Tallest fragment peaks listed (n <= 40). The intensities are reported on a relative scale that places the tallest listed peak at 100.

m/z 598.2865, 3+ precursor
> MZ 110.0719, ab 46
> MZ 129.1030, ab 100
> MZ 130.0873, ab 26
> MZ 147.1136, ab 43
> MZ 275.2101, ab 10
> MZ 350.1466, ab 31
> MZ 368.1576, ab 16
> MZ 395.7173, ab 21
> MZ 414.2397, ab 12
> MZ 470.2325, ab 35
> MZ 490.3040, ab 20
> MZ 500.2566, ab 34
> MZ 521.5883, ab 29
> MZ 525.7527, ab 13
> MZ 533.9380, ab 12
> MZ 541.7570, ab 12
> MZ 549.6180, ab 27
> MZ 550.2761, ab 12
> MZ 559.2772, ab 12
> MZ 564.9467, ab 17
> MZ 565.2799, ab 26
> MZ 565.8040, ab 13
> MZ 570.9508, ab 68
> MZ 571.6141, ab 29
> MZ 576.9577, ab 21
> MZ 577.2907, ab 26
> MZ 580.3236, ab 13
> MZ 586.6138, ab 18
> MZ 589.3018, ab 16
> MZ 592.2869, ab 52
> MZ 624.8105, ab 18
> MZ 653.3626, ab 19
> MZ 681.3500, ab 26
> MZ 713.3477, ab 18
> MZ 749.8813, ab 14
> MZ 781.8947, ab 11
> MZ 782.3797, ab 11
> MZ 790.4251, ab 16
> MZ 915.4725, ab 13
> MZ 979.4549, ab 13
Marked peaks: y1 +K 147.1136, y2 +K 275.2101, y4 +SQ 490.3040, y5 +Y 653.3626, y6 +H 790.4251, y6(2+) 395.7173, y11(2+) 713.3477, y12(2+) +H 781.8947, y12(3+) 521.5883, b3 +ETH 368.1576, y1-H2O 129.1030, y1-NH3 130.0873, y11-CH4SO(2+) 681.3500, y12-CH4SO(2+) 749.8813, b3-H2O 350.1466, parent-CH4SO(3+) 576.9577, parent-H2O(3+) 592.2869, immonium H 110.0719, parent-CH4SO(3+) isotope 577.2907
First choice: ETHLM[Oxidation]M[Oxidation]LDHYSQKK 0.90
Mods: oxidation on M5 and oxidation on M6; Chemical formula: C76H121N21O25S2; Calculated mass: 1791.8284 Da; Mass error: +5.2 ppm; Matched intensity: 56%; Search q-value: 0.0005; Protein's organism: Acididesulfobacillus acetoxydans; Precursor neutral mass: 1791.838 Da; Order not fixed by the main ion series: E1-T2, L4-D8, S11-Q12

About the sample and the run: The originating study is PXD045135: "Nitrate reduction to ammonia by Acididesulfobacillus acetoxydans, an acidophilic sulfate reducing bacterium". The biological source of the sample is Acididesulfobacillus acetoxydans. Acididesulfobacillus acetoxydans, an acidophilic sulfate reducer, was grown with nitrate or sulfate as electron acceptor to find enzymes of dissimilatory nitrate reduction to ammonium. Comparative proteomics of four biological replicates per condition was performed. Sample details: strain: DSM 29876; material: cells; medium: anoxic basal medium with glycerol and yeast extract; time: mid-exponential phase; treatment: sulfate as electron acceptor (20 mM sulfate). Protein cleavage by trypsin. The instrument in this experiment was Orbitrap Exploris 480; ions were fragmented by HCD.